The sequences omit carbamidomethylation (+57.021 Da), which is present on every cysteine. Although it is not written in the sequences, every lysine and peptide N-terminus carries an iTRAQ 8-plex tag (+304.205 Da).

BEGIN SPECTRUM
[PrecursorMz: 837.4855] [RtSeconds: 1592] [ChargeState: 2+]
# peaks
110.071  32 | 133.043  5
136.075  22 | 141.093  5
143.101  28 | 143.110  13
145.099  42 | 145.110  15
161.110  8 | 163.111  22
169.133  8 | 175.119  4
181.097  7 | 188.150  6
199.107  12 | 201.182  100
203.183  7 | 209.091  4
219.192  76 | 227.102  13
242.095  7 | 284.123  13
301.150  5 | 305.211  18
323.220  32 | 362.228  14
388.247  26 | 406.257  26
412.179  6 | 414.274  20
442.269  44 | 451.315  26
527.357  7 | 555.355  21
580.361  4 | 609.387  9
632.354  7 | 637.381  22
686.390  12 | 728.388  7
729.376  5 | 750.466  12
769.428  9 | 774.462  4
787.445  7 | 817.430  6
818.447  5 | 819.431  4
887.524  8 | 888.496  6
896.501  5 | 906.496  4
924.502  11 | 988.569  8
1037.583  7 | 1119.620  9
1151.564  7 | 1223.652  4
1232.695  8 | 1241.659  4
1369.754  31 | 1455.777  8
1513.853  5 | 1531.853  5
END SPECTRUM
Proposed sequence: HLMTHLGEK
How sure: high, 99%
Mods: only the fixed ones
Chemical formula: C60[13C]14H124N20[15N]2O19S
Monoisotopic mass: 1672.9544 Da
Intensity explained: 32%
Cleavages seen: 8 of 8
Protein match: Myosin-2 essential light chain (C7M84_005324, A0A3R7PSX2)
Taxon: Penaeus vannamei
Order taken from the database: none
Identified fragments: 451.315 [y1], 580.361 [y2], 637.381 [y3], 750.466 [y4], 887.524 [y5], 988.569 [y6], 1119.620 [y7], 1232.695 [y8], 442.269 [b1], 555.355 [b2], 686.390 [b3], 787.445 [b4], 924.502 [b5], 1037.583 [b6], 1223.652 [b8], 769.428 [b4-H2O], 906.496 [b5-H2O], 414.274 [a1], 527.357 [a2], 896.501 [a5], 110.071 [imm(H)], 305.211 [intact tag]

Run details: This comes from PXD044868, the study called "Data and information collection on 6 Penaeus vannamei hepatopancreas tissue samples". Material from Penaeus vannamei was analysed. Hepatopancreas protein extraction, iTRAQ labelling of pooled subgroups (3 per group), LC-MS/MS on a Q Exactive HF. Recorded for this sample: material: hepatopancreas; treatment: white spot syndrome virus infection; time: 12 h post infection. Digested with trypsin. Instrument | Q Exactive HF.